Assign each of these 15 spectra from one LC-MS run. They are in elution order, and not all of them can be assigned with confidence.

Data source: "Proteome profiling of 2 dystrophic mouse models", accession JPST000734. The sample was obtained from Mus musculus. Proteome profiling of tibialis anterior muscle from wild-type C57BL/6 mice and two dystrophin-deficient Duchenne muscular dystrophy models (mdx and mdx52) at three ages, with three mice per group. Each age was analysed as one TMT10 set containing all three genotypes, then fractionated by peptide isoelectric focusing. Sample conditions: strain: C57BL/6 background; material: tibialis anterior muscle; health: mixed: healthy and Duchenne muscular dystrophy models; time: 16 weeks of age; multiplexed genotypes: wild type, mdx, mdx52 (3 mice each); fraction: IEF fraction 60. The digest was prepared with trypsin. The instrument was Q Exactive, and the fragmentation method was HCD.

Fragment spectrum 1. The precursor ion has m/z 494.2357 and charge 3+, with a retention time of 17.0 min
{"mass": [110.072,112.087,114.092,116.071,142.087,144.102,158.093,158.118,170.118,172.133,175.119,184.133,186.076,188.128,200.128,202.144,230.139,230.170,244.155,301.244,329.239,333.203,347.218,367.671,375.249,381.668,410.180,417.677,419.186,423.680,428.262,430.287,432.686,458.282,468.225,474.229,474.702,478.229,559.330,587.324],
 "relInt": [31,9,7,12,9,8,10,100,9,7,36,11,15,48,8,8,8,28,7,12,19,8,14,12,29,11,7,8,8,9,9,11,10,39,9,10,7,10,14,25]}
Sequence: not identified

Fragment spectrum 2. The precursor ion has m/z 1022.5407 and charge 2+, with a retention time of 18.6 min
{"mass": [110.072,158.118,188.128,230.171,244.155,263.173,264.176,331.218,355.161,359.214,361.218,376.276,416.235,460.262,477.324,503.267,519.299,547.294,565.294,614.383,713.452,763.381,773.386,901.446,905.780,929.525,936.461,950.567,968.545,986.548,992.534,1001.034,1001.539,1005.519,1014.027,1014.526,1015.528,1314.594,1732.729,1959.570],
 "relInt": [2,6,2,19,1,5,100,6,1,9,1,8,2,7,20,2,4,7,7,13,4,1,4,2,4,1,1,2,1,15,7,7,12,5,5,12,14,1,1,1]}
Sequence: [TMT6plex]-ETSPEQ[Deamidated]RGSEVHTK[TMT6plex] (fair, 75%); alternatively [TMT6plex]-ETSPEQRGSEVHTK[TMT6plex] via the M+1 peak (speculative, 15%)
Organism: Mus musculus
Fragment ions (best match): y2 at 477.324; intact tag at 230.171; y7 at 986.548; y3 at 614.383; b1 at 359.214; y1 at 376.276; b2 at 460.262; b3 at 547.294; a1 at 331.218; precursor-NH3^2 at 1014.027; y4 at 713.452; a3 at 519.299; b5 at 773.386; imm. H at 110.072; y7-H2O at 968.545; b10-NH3 at 1314.594; y6 at 929.525

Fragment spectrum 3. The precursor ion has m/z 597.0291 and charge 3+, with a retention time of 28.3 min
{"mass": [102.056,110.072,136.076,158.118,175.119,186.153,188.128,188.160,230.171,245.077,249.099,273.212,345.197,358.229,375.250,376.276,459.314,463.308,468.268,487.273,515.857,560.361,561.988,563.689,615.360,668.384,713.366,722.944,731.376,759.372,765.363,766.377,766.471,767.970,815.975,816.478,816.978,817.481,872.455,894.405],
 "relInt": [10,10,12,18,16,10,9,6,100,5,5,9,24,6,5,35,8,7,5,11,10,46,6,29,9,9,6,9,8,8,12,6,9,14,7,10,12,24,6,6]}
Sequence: [TMT6plex]-DGK[Succinyl]EIK[TMT6plex]PSK[TMT6plex] (good, 85%)
Modified residues: a TMT 6/10/11-plex tag on the N-terminus, succinylation on K3, a TMT 6/10/11-plex tag on K6 and a TMT 6/10/11-plex tag on K9
Elemental formula: C71[13C]12H140N15[15N]3O24
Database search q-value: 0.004
Organism: Mus musculus
Fragment ions: intact tag at 230.171; y3 at 560.361; y1 at 376.276; b1 at 345.197; imm. E at 102.056; y5^2 at 515.857; b6^2 at 615.360; y8^2 at 722.944; a4 at 731.376; b4 at 759.372; y4^2 at 459.314; y2 at 463.308; b5 at 872.455

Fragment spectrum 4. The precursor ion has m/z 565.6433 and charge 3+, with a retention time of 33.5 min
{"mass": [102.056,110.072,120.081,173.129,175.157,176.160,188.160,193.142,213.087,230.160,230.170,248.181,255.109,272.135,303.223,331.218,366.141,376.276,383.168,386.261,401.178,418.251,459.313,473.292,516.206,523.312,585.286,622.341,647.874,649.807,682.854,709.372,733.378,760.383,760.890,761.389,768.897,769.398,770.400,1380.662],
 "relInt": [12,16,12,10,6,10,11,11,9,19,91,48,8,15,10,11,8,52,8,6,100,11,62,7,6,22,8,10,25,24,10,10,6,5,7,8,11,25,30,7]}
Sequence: [TMT6plex]-TSFGSLK[TMT6plex]DED[Dehydrated]R (good, 85%)
Modified residues: a TMT 6/10/11-plex tag on the N-terminus, a TMT 6/10/11-plex tag on K7 and dehydration on D10
Elemental formula: C68[13C]8H121N17[15N]2O24
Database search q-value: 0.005
Organism: Mus musculus
Fragment ions: y3 at 401.178; intact tag at 230.170; b8^2 at 647.874; y2 at 272.135; imm. E at 102.056; imm. F at 120.081; b2 at 418.251; b1 at 331.218; b5 at 709.372; a1 at 303.223; y10^2 at 682.854; b4 at 622.341; y3-H2O at 383.168; y2-NH3 at 255.109; y4 at 516.206

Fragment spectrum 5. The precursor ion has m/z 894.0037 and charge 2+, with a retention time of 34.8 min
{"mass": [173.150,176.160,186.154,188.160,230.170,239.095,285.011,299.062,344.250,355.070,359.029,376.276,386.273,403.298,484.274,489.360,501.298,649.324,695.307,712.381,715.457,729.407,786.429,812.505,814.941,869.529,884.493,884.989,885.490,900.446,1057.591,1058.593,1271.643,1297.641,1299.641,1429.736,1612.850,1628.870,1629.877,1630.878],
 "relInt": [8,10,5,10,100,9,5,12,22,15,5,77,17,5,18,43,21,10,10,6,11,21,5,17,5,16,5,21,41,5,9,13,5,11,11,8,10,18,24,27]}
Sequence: [TMT6plex]-RDVEGMGPPEIK[TMT6plex] via the M+1 peak (firm, 99%)
Modified residues: a TMT 6/10/11-plex tag on the N-terminus and a TMT 6/10/11-plex tag on K12
Elemental formula: C72[13C]8H134N18[15N]2O23S
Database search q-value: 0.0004
Organism: Mus musculus
Fragment ions: intact tag at 230.170; y1 at 376.276; y2 at 489.360; precursor-NH3^2 iso1 at 885.490; precursor-NH3^2 at 884.989; b4 at 729.407; b2 at 501.298; b2-NH3 at 484.274; b1 at 386.273; y5 at 812.505; y6 at 869.529; y8 iso1 at 1058.593; b10 at 1297.641; y4 at 715.457; b10^2 at 649.324; y8 at 1057.591; b4-NH3 at 712.381; b6-NH3 at 900.446; precursor-H2O^2 at 884.493; b5 at 786.429

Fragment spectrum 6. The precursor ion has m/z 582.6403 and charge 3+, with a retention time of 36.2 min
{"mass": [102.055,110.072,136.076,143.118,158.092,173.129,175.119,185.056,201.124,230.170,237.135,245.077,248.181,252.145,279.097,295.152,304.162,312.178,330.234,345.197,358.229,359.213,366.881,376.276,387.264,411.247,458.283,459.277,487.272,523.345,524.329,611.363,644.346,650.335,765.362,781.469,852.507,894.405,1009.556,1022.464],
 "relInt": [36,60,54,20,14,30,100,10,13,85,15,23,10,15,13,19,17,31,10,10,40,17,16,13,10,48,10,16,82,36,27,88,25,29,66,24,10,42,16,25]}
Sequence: [TMT6plex]-QEYDEAGLSIVHR (fair, 75%)
Fragment ions: y1 at 175.119; y5 at 611.363; intact tag at 230.170; b2 at 487.272; b4 at 765.362; imm. H at 110.072; imm. Y at 136.076; y3 at 411.247; b5 at 894.405; b1 at 358.229; imm. E at 102.055; y2 at 312.178; internal-LS-CO at 173.129; b3 at 650.335; y4 at 524.329; b7 at 1022.464; y7 at 781.469; internal-DE at 245.077; y2-NH3 at 295.152; a2 at 459.277; internal-VH at 237.135; y1-NH3 at 158.092; internal-YD at 279.097; internal-LS at 201.124; y8 at 852.507; a1 at 330.234

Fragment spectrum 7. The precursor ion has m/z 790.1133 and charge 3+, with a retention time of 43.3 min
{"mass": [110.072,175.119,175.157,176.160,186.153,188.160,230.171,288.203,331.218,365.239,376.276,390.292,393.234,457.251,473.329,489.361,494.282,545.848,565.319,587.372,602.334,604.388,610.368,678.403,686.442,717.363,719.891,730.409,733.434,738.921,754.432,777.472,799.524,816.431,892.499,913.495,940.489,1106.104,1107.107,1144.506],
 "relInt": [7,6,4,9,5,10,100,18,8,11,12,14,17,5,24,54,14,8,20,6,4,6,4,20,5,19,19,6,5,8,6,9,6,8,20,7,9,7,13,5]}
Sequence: none found

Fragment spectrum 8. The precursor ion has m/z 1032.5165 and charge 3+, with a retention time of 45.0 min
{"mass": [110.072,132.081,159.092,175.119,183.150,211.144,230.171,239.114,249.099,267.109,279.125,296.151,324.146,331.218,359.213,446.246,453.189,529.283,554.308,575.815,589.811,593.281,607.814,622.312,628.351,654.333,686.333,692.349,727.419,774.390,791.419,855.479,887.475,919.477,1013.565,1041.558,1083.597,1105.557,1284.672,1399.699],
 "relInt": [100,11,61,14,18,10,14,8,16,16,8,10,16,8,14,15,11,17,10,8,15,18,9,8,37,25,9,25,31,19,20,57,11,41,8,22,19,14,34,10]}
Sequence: [TMT6plex]-ESM[Oxidation]VVQWHEPINN[Deamidated]GGSPVIGYHLER via the M+1 peak (good, 90%)
Modified residues: a TMT 6/10/11-plex tag on the N-terminus, oxidation on M3 and deamidation on N13
Elemental formula: C134[13C]4H209N36[15N]O42S
Organism: Mus musculus
Fragment ions: imm. H at 110.072; imm. W at 159.092; b6-CH4SO at 855.479; b6 at 919.477; b4-CH4SO at 628.351; y12 at 1284.672; b5-CH4SO at 727.419; b4 at 692.349; b7-CH4SO at 1041.558; b5 at 791.419; y6 at 774.390; y9 at 1083.597; b3 at 593.281; internal-PI-CO at 183.150; b3-CH4SO at 529.283; internal-HE at 267.109; internal-WH at 324.146; internal-HE-H2O at 249.099; b2 at 446.246; b1 at 359.213; y1 at 175.119; b7 at 1105.557; intact tag at 230.171; internal-WHE at 453.189; y7 at 887.475; internal-PI at 211.144; y13 at 1399.699; internal-WH-CO at 296.151; y4 at 554.308; b9^2 at 686.333; internal-HE-CO at 239.114; a1 at 331.218

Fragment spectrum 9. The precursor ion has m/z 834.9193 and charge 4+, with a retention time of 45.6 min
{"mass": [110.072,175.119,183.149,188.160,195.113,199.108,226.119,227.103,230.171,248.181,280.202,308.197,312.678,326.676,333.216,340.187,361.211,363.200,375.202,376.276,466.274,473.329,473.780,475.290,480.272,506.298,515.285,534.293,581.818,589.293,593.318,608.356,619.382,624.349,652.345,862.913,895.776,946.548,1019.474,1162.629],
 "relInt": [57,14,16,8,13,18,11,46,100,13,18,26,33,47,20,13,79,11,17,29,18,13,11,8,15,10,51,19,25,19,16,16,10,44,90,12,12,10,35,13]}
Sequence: [TMT6plex]-MPGHPPLPEIPSEMGVC[Carbamidomethyl]DSEK[TMT6plex]PESTR via the M+1 peak (firm, 99%)
Modified residues: a TMT 6/10/11-plex tag on the N-terminus, carbamidomethylation on C17 and a TMT 6/10/11-plex tag on K21
Elemental formula: C137[13C]8H233N35[15N]2O46S3
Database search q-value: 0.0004
Organism: Mus musculus
Fragment ions: intact tag at 230.171; b4 at 652.345; b1 at 361.211; imm. H at 110.072; b3 at 515.285; b4^2 at 326.676; internal-PE at 227.103; a4 at 624.349; y16^2 at 1019.474; internal-PPL at 308.197; y8^2 at 581.818; a1 at 333.216; y5 at 589.293; internal-PPLPE at 534.293; internal-PE-CO at 199.108; b5^2 at 375.202; b9^2 at 593.318; b7^2 at 480.272; y1 at 175.119; internal-LPE at 340.187; internal-PP at 195.113; y8 at 1162.629; y13^2 at 862.913; y3 at 363.200; y6^2 at 473.780; y6 at 946.548

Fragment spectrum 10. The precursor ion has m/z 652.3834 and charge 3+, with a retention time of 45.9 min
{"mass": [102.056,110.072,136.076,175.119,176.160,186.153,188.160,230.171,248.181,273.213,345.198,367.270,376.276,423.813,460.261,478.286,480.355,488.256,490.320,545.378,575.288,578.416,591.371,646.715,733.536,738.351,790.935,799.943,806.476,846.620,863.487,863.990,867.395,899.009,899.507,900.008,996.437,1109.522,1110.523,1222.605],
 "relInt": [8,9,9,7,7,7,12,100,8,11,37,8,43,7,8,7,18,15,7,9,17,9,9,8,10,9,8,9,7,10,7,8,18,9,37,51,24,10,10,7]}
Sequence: [TMT6plex]-DE[Methyl]SYEELLK[TMT6plex]K[TMT6plex] (good, 90%)
Modified residues: a TMT 6/10/11-plex tag on the N-terminus, methylation on E2, a TMT 6/10/11-plex tag on K9 and a TMT 6/10/11-plex tag on K10
Elemental formula: C80[13C]12H150N15[15N]3O27
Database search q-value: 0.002
Organism: Mus musculus
Fragment ions: intact tag at 230.171; y1 at 376.276; b1 at 345.198; b6 at 996.437; y4^2 at 480.355; b5 at 867.395; b3 at 575.288; b2 at 488.256; b7 iso1 at 1110.523; y3 at 846.620; b7 at 1109.522; y2 at 733.536; imm. Y at 136.076; b4 at 738.351; y2^2 at 367.270; a2 at 460.261; imm. E at 102.056; y3^2 at 423.813; b8 at 1222.605

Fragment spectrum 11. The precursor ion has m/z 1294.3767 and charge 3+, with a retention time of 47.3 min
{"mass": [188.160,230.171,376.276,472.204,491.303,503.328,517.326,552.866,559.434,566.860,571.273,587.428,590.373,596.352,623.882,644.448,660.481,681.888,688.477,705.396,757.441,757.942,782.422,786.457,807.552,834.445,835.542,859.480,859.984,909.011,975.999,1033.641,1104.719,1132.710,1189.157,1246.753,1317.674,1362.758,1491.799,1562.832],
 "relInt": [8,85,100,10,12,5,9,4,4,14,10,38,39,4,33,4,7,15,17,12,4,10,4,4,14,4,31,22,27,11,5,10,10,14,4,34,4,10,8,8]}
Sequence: [TMT6plex]-K[TMT6plex]TFPTVNPSTGEVIC[Carbamidomethyl]QVAEGNK[TMT6plex]EDVDK[TMT6plex] via the M+2 peak (good, 90%); alternatively [TMT6plex]-K[TMT6plex]TFPTVNPSTGEVIC[Carbamidomethyl]Q[Deamidated]VAEGNK[TMT6plex]EDVDK[TMT6plex] via the M+1 peak (speculative, 10%)
Modified residues: a TMT 6/10/11-plex tag on the N-terminus, a TMT 6/10/11-plex tag on K1, carbamidomethylation on C15, a TMT 6/10/11-plex tag on K22 and a TMT 6/10/11-plex tag on K27
Elemental formula: C158[13C]16H284N38[15N]4O54S
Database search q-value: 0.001
Organism: Mus musculus
Fragment ions (best match): y1 at 376.276; intact tag at 230.171; y3 at 590.373; b1 at 587.428; b7 at 1246.753; b7^2 at 623.882; b3 at 835.542; b12^2 iso1 at 859.984; b12^2 at 859.480; b2 at 688.477; y8^2 at 681.888; a3 at 807.552; b6^2 at 566.860; b6 at 1132.710; y2 at 491.303; y4 at 705.396; b13^2 at 909.011; b10-NH3^2 at 757.942; y8 at 1362.758; b5 at 1033.641; a6 at 1104.719; internal-PSTGE at 472.204; internal-PSTGEV at 571.273; b5^2 at 517.326; y10 at 1562.832; y9 at 1491.799; a2 at 660.481; y5 at 834.445; b10-H2O^2 at 757.441; a1 at 559.434; y6^2 at 596.352

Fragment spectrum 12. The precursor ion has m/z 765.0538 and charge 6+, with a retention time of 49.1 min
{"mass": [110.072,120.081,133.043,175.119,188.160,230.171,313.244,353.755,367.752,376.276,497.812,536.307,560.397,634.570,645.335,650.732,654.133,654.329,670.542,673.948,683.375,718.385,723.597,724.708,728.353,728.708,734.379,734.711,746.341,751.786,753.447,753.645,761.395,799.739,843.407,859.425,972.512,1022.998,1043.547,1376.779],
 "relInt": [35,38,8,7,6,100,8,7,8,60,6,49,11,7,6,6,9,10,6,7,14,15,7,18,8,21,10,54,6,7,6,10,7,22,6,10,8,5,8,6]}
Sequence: [TMT6plex]-FK[TMT6plex]PYC[Carbamidomethyl]SFEK[TMT6plex]YDEDHSGDDK[TMT6plex]VFLDC[Carbamidomethyl]FC[Carbamidomethyl]K[TMT6plex] via the M+3 peak (good, 90%)
Modified residues: a TMT 6/10/11-plex tag on the N-terminus, a TMT 6/10/11-plex tag on K2, carbamidomethylation on C5, a TMT 6/10/11-plex tag on K9, a TMT 6/10/11-plex tag on K19, carbamidomethylation on C24, carbamidomethylation on C26 and a TMT 6/10/11-plex tag on K27
Elemental formula: C193[13C]20H314N41[15N]5O59S3
Organism: Mus musculus
Fragment ions: intact tag at 230.171; y1 at 376.276; y2 at 536.307; imm. F at 120.081; imm. H at 110.072; b13^3 at 799.739; b11^3 at 718.385; y3 at 683.375; b2^2 at 367.752; imm. C(cam) at 133.043; b12^3 at 761.395; y4 at 843.407; b4^2 at 497.812

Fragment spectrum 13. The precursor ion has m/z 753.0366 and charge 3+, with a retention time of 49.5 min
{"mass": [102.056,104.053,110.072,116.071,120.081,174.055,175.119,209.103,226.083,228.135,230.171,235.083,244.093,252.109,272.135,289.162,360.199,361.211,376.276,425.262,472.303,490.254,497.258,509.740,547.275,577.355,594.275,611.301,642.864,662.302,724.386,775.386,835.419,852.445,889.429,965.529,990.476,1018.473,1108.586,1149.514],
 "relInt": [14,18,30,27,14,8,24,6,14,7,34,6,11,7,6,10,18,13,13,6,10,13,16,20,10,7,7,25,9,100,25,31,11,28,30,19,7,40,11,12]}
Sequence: [TMT6plex]-MEGDLNEME[Methyl]IQLNHANR (good, 90%)
Modified residues: a TMT 6/10/11-plex tag on the N-terminus and methylation on E9
Elemental formula: C90[13C]4H154N27[15N]O32S2
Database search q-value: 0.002
Fragment ions: b4 at 662.302; b7 at 1018.473; intact tag at 230.171; b5 at 775.386; imm. H at 110.072; b6 at 889.429; y7 at 852.445; y6 at 724.386; y5 at 611.301; y1 at 175.119; y8 at 965.529; y3 at 360.199; imm. M at 104.053; y4 at 497.258; internal-NE-H2O at 226.083; imm. E at 102.056; b2 at 490.254; b1 at 361.211; b8 at 1149.514; y7-NH3 at 835.419; y9 at 1108.586; internal-NE at 244.093; y2 at 289.162; b3 at 547.275; y5-NH3 at 594.275; internal-LN at 228.135; a7 at 990.476; internal-NH at 252.109; internal-HA at 209.103; y2-NH3 at 272.135

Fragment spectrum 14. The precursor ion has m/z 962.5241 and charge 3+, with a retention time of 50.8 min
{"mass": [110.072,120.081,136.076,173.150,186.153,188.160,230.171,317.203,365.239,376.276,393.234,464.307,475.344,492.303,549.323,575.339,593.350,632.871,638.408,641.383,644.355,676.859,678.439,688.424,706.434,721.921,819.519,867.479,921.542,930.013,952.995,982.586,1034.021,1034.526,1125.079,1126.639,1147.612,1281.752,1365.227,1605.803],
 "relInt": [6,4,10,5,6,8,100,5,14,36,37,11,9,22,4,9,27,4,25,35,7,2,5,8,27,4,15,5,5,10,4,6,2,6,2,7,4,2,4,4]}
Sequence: [TMT6plex]-YVTLIYTNYEN[Deamidated]GK[TMT6plex]NDYVK[TMT6plex] (good, 95%)
Modified residues: a TMT 6/10/11-plex tag on the N-terminus, deamidation on N11, a TMT 6/10/11-plex tag on K13 and a TMT 6/10/11-plex tag on K18
Elemental formula: C125[13C]12H208N25[15N]3O39
Organism: Mus musculus
Fragment ions: intact tag at 230.171; b1 at 393.234; y1 at 376.276; y7^2 at 641.383; b3 at 593.350; b4 at 706.434; y3 at 638.408; b2 at 492.303; b5 at 819.519; a1 at 365.239; a2 at 464.307; imm. Y at 136.076; y2 at 475.344; b3-H2O at 575.339; b4-H2O at 688.424; internal-N[Deamidated]GK[TMT6plex]N at 644.355; b6 at 982.586; y13^2 iso1 at 1034.526; a4 at 678.439; y5 at 867.479; y7-NH3^2 at 632.871; y13^2 at 1034.021; y7 at 1281.752

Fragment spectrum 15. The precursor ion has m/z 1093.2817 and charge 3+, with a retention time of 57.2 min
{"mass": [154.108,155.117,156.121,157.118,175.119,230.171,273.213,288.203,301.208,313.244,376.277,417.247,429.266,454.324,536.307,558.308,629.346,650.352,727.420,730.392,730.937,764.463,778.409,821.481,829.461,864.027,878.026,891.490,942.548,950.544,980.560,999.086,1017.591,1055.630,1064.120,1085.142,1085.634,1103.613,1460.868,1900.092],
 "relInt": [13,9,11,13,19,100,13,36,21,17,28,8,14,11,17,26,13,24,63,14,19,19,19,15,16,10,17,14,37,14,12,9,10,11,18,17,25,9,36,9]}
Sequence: [TMT6plex]-AQEATVLLK[TMT6plex]DNLELQNFLQNC[Carbamidomethyl]K[TMT6plex] via the M+1 peak (firm, 98%)
Modified residues: a TMT 6/10/11-plex tag on the N-terminus, a TMT 6/10/11-plex tag on K9, carbamidomethylation on C21 and a TMT 6/10/11-plex tag on K22
Elemental formula: C136[13C]12H245N34[15N]3O43S
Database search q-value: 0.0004
Organism: Mus musculus
Fragment ions: intact tag at 230.171; b7 at 942.548; y1 at 376.277; b3 at 558.308; y3 at 650.352; b1 at 301.208; b10^2 at 764.463; y4 at 778.409; b12^2 at 878.026; y2 at 536.307; b6 at 829.461; b11^2 at 821.481; b2 at 429.266; y5 at 891.490; b5 at 730.392; b4 at 629.346; a1 at 273.213; b8 at 1055.630; b14^2 at 999.086